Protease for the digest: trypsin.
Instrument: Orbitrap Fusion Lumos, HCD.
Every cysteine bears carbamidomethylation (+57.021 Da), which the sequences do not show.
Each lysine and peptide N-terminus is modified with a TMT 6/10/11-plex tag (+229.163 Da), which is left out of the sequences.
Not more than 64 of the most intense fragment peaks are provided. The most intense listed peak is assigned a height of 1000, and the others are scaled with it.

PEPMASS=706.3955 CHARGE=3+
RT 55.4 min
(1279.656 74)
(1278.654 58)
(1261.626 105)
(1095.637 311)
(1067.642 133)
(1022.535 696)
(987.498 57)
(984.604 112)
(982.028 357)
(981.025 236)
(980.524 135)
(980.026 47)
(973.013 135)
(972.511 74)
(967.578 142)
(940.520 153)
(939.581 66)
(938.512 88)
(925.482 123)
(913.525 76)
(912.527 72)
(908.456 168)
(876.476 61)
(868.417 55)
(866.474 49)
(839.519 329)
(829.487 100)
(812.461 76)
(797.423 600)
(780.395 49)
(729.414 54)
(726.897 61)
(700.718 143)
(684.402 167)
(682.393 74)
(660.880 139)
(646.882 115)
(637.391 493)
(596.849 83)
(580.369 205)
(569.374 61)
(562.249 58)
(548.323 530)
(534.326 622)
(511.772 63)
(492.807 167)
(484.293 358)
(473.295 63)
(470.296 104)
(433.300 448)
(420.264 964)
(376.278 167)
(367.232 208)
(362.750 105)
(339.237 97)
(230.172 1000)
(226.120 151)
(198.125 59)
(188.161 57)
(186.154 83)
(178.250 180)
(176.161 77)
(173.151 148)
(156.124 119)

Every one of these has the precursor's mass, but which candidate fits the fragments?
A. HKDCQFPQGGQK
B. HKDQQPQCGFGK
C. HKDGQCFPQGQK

B, HKDQQPQCGFGK. Matched fragment ions of the b and y series: 6 for A, 19 for B and 6 for C.

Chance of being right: 0.99
Ions assigned:
376.278 → y1
433.300 → y2
580.369 → y3
637.391 → y4
797.423 → y5
925.482 → y6
1022.535 → y7
511.772 → y7++
1278.654 → y9
367.232 → b1
362.750 → b2++
839.519 → b3
420.264 → b3++
967.578 → b4
484.293 → b4++
1095.637 → b5
548.323 → b5++
596.849 → b6++
660.880 → b7++
780.395 → y5-NH3
908.456 → y6-NH3
1261.626 → y9-NH3
339.237 → a1
939.581 → a4
1067.642 → a5
700.718 → prec-NH3+++
198.125 → internal-QP-CO
226.120 → internal-QP
473.295 → internal-KD
729.414 → internal-KDQQ
230.172 → tag ion
1279.656 → y9 iso1